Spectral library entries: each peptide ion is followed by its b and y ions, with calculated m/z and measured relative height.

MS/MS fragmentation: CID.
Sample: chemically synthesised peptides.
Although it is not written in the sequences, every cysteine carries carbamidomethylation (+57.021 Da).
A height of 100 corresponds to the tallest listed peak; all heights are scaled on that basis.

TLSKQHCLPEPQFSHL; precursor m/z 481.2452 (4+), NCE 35
215.139(2) "b2"
232.466(1) "b6^3+"
252.134(4) "y4^2+"
269.161(3) "y2"
302.171(1) "b3"
316.164(1) "y5^2+"
323.504(1) "b8^3+"
348.195(1) "b6^2+"
356.193(26) "y3"
364.690(51) "y6^2+"
398.869(14) "b10^3+"
428.211(1) "b7^2+"
429.211(1) "y7^2+"
430.266(1) "b4"
431.220(7) "b11^3+"
455.552(1) "y11^3+"
473.906(15) "b12^3+"
477.738(1) "y8^2+"
503.261(59) "y4"
522.929(1) "b13^3+"
533.279(2) "b9^2+"
534.280(1) "y9^2+"
540.937(1) "y13^3+"
558.325(1) "b5"
569.947(4) "y14^3+"
597.800(100) "b10^2+"
607.642(1) "y15^3+"
614.295(5) "y10^2+"
631.320(4) "y5"
646.327(15) "b11^2+"
682.824(1) "y11^2+"
695.383(1) "b6"
710.356(11) "b12^2+"
728.373(4) "y6"
746.854(1) "y12^2+"
827.406(1) "b14^2+"
854.417(1) "y14^2+"
855.414(1) "b7"
857.415(1) "y7"
968.498(1) "b8"
1067.552(1) "y9"

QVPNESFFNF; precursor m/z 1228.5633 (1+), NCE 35
427.198(1) "y3"
439.230(1) "b4"
568.273(1) "b5"
574.266(1) "y4"
655.305(1) "b6"
661.298(1) "y5"
790.341(1) "y6"
802.373(5) "b7"
904.384(1) "y7"
949.441(9) "b8"
1001.436(100) "y8"
1063.484(7) "b9"
1100.505(1) "y9"

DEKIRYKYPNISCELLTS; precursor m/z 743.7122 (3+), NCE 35
207.098(1) "y2"
245.077(1) "b2"
320.182(1) "y3"
321.682(1) "b5^2+"
373.172(1) "b3"
403.214(1) "b6^2+"
433.266(1) "y4"
467.261(1) "b7^2+"
486.256(1) "b4"
548.793(2) "b8^2+"
562.308(1) "y5"
597.319(1) "b9^2+"
642.357(1) "b5"
654.341(2) "b10^2+"
710.883(7) "b11^2+"
712.858(2) "y12^2+"
754.399(1) "b12^2+"
794.390(1) "y13^2+"
805.420(3) "b6"
809.371(1) "y7"
834.414(2) "b13^2+"
872.440(1) "y14^2+"
898.935(9) "b14^2+"
922.455(1) "y8"
933.515(1) "b7"
955.477(38) "b15^2+"
993.030(1) "y16^2+"
1012.019(100) "b16^2+"
1036.498(1) "y9"
1057.551(1) "y17^2+"
1062.543(8) "b17^2+"
1096.579(1) "b8"
1133.551(1) "y10"
1193.631(1) "b9"
1296.614(1) "y11"
1307.674(1) "b10"
1420.758(1) "b11"
1424.709(1) "y12"

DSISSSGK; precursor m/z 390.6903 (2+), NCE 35
147.113(14) "y1"
203.066(21) "b2"
204.134(3) "y2"
233.119(8) "y5^2+"
289.661(8) "y6^2+"
291.166(6) "y3"
316.150(15) "b3"
333.177(8) "y7^2+"
378.198(22) "y4"
403.182(4) "b4"
465.230(100) "y5"
490.214(2) "b5"
577.246(3) "b6"
578.314(56) "y6"
634.268(7) "b7"
665.346(1) "y7"

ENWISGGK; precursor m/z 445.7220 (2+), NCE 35
147.113(1) "y1"
204.134(4) "y2"
231.140(1) "y5^2+"
244.093(2) "b2"
261.156(31) "y3"
324.179(6) "y6^2+"
348.188(100) "y4"
381.201(1) "y7^2+"
430.172(3) "b3"
461.272(23) "y5"
543.256(2) "b4"
630.288(1) "b5"
647.351(13) "y6"
687.310(1) "b6"
744.331(1) "b7"
761.394(1) "y7"